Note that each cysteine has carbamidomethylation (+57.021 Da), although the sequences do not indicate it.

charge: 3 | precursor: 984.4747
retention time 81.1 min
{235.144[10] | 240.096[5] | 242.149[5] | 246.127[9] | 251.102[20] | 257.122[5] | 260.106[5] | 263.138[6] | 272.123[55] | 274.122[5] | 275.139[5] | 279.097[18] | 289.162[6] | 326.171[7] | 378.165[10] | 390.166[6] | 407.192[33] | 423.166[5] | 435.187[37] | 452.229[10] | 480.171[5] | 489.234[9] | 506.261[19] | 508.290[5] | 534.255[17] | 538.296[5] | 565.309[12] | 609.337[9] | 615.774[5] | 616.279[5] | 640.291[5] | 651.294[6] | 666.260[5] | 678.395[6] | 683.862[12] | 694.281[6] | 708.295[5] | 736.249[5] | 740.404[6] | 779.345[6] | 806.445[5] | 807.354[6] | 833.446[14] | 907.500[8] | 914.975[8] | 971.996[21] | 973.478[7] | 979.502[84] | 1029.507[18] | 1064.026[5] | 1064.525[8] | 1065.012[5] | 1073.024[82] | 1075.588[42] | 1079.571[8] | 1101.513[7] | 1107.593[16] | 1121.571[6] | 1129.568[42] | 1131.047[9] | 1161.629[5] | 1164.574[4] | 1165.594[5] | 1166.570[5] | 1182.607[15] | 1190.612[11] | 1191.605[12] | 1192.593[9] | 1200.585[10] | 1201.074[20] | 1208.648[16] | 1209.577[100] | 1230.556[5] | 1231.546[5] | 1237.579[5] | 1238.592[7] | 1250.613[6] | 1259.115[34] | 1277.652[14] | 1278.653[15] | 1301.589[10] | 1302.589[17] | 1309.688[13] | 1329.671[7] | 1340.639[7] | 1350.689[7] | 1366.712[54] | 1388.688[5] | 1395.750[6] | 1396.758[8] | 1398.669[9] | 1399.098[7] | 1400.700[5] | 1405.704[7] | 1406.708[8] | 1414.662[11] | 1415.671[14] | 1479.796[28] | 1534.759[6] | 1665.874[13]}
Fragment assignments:
508.29,y4
609.34,y5
979.50,y8
1107.59,y9
1208.65,y10
1309.69,y11
1366.71,y12
683.86,y12++
1479.80,y13
740.40,y13++
1665.87,y14
833.45,y14++
914.98,y15++
972.00,y16++
1029.51,y17++
1073.02,y18++
1129.57,y19++
1209.58,y20++
1259.12,y21++
1340.64,y22++
272.12,b3
435.19,b4
534.26,b5
694.28,b6
1191.61,y10-NH3
1064.03,y18-H2O++
1200.59,y20-H2O++
1201.07,y20-NH3++
1250.61,y21-NH3++
407.19,a4
506.26,a5
235.14,int(YV-CO)
246.13,int(CI-CO)
251.10,int(DY-CO)
260.11,int(VC)
263.14,int(YV)
274.12,int(CI)
279.10,int(DY)
378.17,int(VDY)
423.17,int(YVC)
480.17,int(SDNY)
1064.53,y18-H2O++ isotope
Putative peptide: GVDYVCISDNYWLGTTKPCITYGLR (99%)
PTMs: only the fixed ones
Molecular formula: C132H199N33O40S2
Theoretical neutral mass: 2950.3994 Da
Mass error: +1.0 ppm
Intensity explained: 66%
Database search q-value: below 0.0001
Protein match: Peptidase M20 dimerisation domain-containing protein (A0A7M7HCK2)
Protein positions: 190-214
Organism: Nasonia vitripennis
Observed mass: 2950.402 Da
Order not shown by the fragments: G1-D3, P18-I20, Y22-R25
Looks chimeric with: DLM[Oxidation]LM[Oxidation]SHLQEAIQQSDPATQILYNR, charge 3, m/z 983.15; its peaks: y2 289.16, b4 489.23, y4 565.31, y5 678.40, y6 806.45, y7 907.50, y9 1075.59, y10 1190.61, b10 1230.56, y11 1277.65, b11 1301.59, y12 1405.70, b12 1414.66

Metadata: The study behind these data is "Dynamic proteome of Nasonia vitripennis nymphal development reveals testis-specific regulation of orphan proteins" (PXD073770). The sample analysed here came from Nasonia vitripennis. Enzyme used for proteolysis: trypsin. MS instrument: Q Exactive HF.